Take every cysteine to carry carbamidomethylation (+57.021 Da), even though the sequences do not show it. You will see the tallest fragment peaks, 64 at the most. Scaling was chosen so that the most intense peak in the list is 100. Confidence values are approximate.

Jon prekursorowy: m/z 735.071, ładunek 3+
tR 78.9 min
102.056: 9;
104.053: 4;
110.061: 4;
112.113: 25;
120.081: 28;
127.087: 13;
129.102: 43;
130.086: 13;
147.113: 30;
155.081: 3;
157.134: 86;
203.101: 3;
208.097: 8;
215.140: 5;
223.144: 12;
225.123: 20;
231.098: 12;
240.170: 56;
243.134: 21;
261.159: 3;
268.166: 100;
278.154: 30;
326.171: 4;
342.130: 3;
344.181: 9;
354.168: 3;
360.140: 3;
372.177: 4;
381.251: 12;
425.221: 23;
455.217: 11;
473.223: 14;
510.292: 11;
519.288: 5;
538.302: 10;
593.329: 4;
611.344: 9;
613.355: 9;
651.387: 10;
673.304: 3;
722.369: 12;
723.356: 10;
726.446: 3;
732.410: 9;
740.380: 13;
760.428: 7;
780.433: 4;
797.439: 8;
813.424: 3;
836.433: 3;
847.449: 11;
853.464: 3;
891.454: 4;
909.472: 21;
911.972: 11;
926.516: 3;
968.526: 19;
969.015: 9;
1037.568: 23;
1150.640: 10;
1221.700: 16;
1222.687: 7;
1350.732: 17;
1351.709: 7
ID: [Delta:H(2)C(2)]-LQLETEIEALKEELLFMK, 0.90
Modified residues: an acetaldehyde adduct on the N-terminus
Intensity explained: 78%
Protein: Keratin, type I cytoskeletal 18 (KRT18, P05783)
Order not shown by the fragments: L1-Q2
Fragment matches:
102.056: 9 (immonium E);
104.053: 4 (immonium M);
110.061: 4 (none);
112.113: 25 (a1);
120.081: 28 (immonium F);
127.087: 13 (none);
129.102: 43 (y1-H2O);
130.086: 13 (y1-NH3);
147.113: 30 (y1);
155.081: 3 (none);
157.134: 86 (none);
203.101: 3 (internal ET-CO);
208.097: 8 (none);
215.140: 5 (internal LE-CO);
223.144: 12 (none);
225.123: 20 (internal LE-H2O);
231.098: 12 (internal ET);
240.170: 56 (a2);
243.134: 21 (internal LE);
261.159: 3 (internal LF);
268.166: 100 (b2);
278.154: 30 (y2);
326.171: 4 (internal LET-H2O);
342.130: 3 (internal ETE-H2O);
344.181: 9 (internal LET);
354.168: 3 (internal EIE-H2O);
360.140: 3 (internal ETE);
372.177: 4 (internal EIE);
381.251: 12 (b3);
425.221: 23 (y3);
455.217: 11 (none);
473.223: 14 (internal LETE);
510.292: 11 (b4);
519.288: 5 (y8++);
538.302: 10 (y4);
593.329: 4 (b5-H2O);
611.344: 9 (b5);
613.355: 9 (none);
651.387: 10 (y5);
673.304: 3 (none);
722.369: 12 (b6-H2O);
723.356: 10 (b6-NH3);
726.446: 3 (none);
732.410: 9 (y12++);
740.380: 13 (b6);
760.428: 7 (none);
780.433: 4 (y6);
797.439: 8 (none);
813.424: 3 (none);
836.433: 3 (b7-NH3);
847.449: 11 (y14++);
853.464: 3 (b7);
891.454: 4 (y7-H2O);
909.472: 21 (y7);
911.972: 11 (y15++);
926.516: 3 (none);
968.526: 19 (y16++);
969.015: 9 (none);
1037.568: 23 (y8);
1150.640: 10 (y9);
1221.700: 16 (y10);
1222.687: 7 (none);
1350.732: 17 (y11);
1351.709: 7 (none)

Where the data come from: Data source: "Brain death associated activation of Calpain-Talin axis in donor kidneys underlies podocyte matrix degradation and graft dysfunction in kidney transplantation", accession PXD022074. Sample organism: Homo sapiens. Sample details: run type: fraction series; material: kidney cortex biopsy, pooled; fraction: gel slice 14. The proteins had been digested by trypsin. Instrument for these spectra: Q Exactive HF.